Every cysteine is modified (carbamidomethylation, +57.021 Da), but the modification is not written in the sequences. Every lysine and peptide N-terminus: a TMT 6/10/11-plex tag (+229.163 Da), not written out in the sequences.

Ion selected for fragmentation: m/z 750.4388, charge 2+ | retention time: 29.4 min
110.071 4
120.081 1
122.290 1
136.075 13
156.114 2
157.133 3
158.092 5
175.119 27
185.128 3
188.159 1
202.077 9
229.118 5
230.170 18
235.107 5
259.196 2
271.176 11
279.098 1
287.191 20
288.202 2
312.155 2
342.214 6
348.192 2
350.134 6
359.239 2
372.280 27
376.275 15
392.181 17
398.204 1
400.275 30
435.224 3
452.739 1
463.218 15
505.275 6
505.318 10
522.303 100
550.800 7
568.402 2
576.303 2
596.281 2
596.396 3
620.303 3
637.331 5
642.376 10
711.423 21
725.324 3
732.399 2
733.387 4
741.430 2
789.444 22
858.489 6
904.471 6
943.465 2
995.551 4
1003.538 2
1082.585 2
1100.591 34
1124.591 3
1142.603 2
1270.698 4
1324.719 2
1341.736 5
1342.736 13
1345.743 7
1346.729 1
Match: GIPVDFHEK
Est. probability: 90%
Mods: only the fixed ones
Elemental formula: C64[13C]8H112N14[15N]2O18
Calculated monoisotopic mass: 1498.8550 Da
Mass error: +5.4 ppm
Share of listed intensity explained: 47%
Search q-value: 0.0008
Order taken from the database: none
Marked peaks: y1 (376.28), y2 (505.32), y3 (642.38), y4 (789.44), y5 (904.47), y5++ (452.74), y6 (1003.54), y7 (1100.59), y7++ (550.80), b1 (287.19), b2 (400.28), b4 (596.40), b5 (711.42), b6 (858.49), b7 (995.55), b8 (1124.59), y7-H2O (1082.59), a1 (259.20), a2 (372.28), a4 (568.40), precursor-H2O++ (741.43), internal PVD (312.16), internal PVDFH (596.28), internal PVDFHE (725.32), imm. H (110.07), imm. F (120.08), tag ion (230.17)

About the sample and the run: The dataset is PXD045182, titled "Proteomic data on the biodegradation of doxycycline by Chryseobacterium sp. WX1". Organism: Chryseobacterium sp. P567. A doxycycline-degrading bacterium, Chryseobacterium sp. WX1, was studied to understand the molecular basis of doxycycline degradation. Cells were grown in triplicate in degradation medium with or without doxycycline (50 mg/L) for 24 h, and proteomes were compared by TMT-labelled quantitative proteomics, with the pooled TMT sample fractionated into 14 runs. Sample details: strain: WX1; material: cells; time: 24 h; medium: doxycycline degradation medium. Digestion enzyme: trypsin. Acquisition details: instrument Orbitrap Exploris 480, fragmentation HCD.